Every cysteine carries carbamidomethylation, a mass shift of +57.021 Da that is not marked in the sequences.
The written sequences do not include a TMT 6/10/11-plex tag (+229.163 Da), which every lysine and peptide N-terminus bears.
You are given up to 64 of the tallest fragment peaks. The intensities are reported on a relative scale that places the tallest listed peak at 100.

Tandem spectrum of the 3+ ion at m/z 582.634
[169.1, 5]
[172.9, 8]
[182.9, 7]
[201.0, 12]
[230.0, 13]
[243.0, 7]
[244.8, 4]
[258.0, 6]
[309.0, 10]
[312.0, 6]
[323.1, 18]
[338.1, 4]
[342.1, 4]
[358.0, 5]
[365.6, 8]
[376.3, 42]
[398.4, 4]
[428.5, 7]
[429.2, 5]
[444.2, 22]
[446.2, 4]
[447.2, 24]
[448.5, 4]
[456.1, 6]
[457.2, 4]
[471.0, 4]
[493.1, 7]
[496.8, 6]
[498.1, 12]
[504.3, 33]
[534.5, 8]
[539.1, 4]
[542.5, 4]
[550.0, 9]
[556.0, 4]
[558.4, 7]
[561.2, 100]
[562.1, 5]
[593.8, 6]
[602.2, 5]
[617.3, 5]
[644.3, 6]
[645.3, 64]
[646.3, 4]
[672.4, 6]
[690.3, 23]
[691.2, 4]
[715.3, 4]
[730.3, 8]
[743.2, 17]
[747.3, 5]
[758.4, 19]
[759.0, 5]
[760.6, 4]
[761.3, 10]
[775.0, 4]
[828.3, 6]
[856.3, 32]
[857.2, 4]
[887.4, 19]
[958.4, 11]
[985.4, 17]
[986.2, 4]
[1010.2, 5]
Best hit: QAS(+79.97)FLEAEGGAK
Chance of being right: 0.99
Could also be: none
Matched intensity: 66%
Cleavages seen: 8 of 11
Protein: Ras and Rab interactor 2 (RIN2, Q8WYP3)
Residues: 364-375
Taxon: Homo sapiens
Observed mass: 1744.880 Da
Order taken from the database: Q1-F4
Labelled peaks: 376.3: y1 +K | 447.2: y2 +A | 504.3: y3 +G | 561.2: y4 +G | 690.3: y5 +E | 761.3: y6 +A | 743.2: b4 | 856.3: b5 +L | 985.4: b6 +E | 672.4: y5-18 | 645.3: b4-98 | 323.1: b4-98^2 | 758.4: b5-98 | 887.4: b6-98 | 444.2: b6-98^2 | 958.4: b7-98 | 715.3: a4 | 828.3: a5 | 550.0: p-98^3 | 562.1: y4+i | 646.3: b4-98+i | 691.2: y5+i | 857.2: b5+i

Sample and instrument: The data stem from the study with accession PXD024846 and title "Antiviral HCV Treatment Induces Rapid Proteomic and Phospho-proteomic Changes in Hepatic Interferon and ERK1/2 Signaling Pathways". The sample under study is from Homo sapiens. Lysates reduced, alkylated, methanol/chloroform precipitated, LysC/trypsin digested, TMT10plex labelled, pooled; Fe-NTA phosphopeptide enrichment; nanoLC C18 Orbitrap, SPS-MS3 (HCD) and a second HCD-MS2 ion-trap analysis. Sample conditions: material: liver biopsy; clinical group: chronic hepatitis C virus infection; treatment: before and after direct-acting antiviral therapy mixed in TMT plex. These spectra were measured on Orbitrap Fusion. MS2 resolution: low (0.5 m/z tolerance).